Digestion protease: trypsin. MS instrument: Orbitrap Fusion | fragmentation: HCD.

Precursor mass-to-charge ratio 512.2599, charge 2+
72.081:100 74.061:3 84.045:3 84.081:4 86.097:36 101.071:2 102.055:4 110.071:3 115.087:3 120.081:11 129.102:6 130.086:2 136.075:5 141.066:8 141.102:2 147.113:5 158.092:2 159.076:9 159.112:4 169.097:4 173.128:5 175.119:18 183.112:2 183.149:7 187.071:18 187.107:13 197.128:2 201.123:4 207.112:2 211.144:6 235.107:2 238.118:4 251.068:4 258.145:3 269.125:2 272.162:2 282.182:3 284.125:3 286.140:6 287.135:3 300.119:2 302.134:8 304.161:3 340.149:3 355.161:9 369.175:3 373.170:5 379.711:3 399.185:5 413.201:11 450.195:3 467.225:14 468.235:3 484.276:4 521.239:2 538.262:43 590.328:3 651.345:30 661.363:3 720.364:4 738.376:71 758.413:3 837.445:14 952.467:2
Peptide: ADVSLAYER (99%)
Mods: none | Elemental formula: C44H70N12O16 | Calculated monoisotopic mass: 1022.5033 Da | Intensity explained: 78% | Cleavages seen: 8 of 8 | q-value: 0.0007 | Observed mass: 1022.505 Da | Specificity: one end was not made by the enzyme
Assignments:
175.119: y1
304.161: y2
467.225: y3
538.262: y4
651.345: y5
738.376: y6
837.445: y7
952.467: y8
187.071: b2
286.140: b3
373.170: b4
158.092: y1-17
287.135: y2-17
450.195: y3-17
521.239: y4-17
355.161: b4-18
159.076: a2
258.145: a3
159.112: int VS-28
169.097: int VS-18
173.128: int SL-28
183.112: int SL-18
187.107: int VS
201.123: int SL
207.112: int AY-28
235.107: int AY
272.162: int SLA
284.125: int DVS-18
302.134: int DVS
72.081: imm V
84.045: imm E-18
86.097: imm L/I
102.055: imm E
136.075: imm Y